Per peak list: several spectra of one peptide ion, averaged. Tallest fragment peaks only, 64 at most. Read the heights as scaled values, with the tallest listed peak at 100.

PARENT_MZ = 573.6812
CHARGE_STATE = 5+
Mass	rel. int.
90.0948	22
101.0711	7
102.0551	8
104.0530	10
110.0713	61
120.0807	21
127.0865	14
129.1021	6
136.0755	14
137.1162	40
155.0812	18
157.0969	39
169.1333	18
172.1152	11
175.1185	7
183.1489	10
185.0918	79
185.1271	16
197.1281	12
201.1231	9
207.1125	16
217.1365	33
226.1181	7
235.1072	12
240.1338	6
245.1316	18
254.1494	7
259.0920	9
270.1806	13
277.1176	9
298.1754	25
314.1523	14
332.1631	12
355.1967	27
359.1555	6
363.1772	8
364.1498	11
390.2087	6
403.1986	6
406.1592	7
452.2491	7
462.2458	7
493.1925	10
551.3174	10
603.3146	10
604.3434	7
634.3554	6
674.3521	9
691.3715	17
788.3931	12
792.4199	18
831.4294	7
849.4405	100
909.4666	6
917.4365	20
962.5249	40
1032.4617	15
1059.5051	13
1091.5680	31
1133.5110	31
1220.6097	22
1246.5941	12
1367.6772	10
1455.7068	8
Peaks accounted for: 175.12: y1; 390.21: y3; 604.34: y5; 691.37: y6; 792.42: y7; 849.44: y8; 962.52: y9; 1091.57: y10; 1220.61: y11; 1367.68: y12; 674.35: y6-NH3; 831.43: y8-H2O; 102.06: a1; 201.12: a2; 364.15: int SFE; 406.16: int FEE; 493.19: int SFEE; 101.07: imm. Q; 104.05: imm. M; 120.08: imm. F
Proposed peptides:
1. EVEGFGEVFRM[Oxidation]LSFEEIGTSTLQSR [0.90]
Mods: oxidation on M11
Explained intensity: 32%
Bonds covered: 10 of 24
Source protein: Molybdenum cofactor biosynthesis protein B (moaB, P0AEZ9)
Taxon: Escherichia coli

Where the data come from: Organism: Escherichia coli. Frag. method: HCD.